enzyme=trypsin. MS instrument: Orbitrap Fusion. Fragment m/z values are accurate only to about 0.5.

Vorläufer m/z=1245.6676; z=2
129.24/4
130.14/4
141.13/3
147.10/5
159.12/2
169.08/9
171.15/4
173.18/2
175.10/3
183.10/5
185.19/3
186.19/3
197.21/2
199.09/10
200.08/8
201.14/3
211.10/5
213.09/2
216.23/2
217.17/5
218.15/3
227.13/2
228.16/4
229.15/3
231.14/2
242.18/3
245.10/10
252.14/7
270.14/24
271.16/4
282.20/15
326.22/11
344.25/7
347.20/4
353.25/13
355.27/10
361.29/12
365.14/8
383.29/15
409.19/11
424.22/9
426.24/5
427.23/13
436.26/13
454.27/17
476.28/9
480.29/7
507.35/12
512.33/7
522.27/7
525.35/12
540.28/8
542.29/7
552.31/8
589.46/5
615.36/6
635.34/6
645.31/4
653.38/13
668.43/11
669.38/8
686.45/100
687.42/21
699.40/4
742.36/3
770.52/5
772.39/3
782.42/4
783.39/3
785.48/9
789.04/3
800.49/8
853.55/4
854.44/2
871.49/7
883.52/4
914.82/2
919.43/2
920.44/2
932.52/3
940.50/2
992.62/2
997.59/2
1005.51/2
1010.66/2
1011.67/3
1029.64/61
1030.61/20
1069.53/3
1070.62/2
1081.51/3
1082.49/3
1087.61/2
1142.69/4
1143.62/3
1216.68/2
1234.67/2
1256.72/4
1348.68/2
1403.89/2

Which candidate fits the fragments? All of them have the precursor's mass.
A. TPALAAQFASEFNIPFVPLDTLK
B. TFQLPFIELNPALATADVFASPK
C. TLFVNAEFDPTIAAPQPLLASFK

A, i.e. TPALAAQFASEFNIPFVPLDTLK.

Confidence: confident
Fragment ions: 147.10 [y1]; 171.15 [a2]; 199.09 [b2]; 252.14 [b3-H2O]; 270.14 [b3]; 344.25 [y3-NH3]; 355.27 [a4]; 361.29 [y3]; 365.14 [b4-H2O]; 383.29 [b4]; 426.24 [a5]; 436.26 [b5-H2O]; 454.27 [b5]; 476.28 [y4]; 507.35 [b6-H2O]; 525.35 [b6]; 589.46 [y5]; 635.34 [b7-H2O]; 653.38 [b7]; 668.43 [y6-H2O]; 686.45 [y6]; 687.42 [y6 isotope]; 772.39 [a8]; 782.42 [b8-H2O]; 785.48 [y7]; 800.49 [b8]; 853.55 [b9-H2O]; 871.49 [b9]; 932.52 [y8]; 940.50 [b10-H2O]; 1011.67 [y9-H2O]; 1029.64 [y9]; 1030.61 [y9 isotope]; 1069.53 [b11-H2O]; 1087.61 [b11]; 1142.69 [y10]; 1143.62 [y10 isotope]; 1216.68 [b12-H2O]; 1234.67 [b12]; 1256.72 [y11]; 1348.68 [b13]; 1403.89 [y12]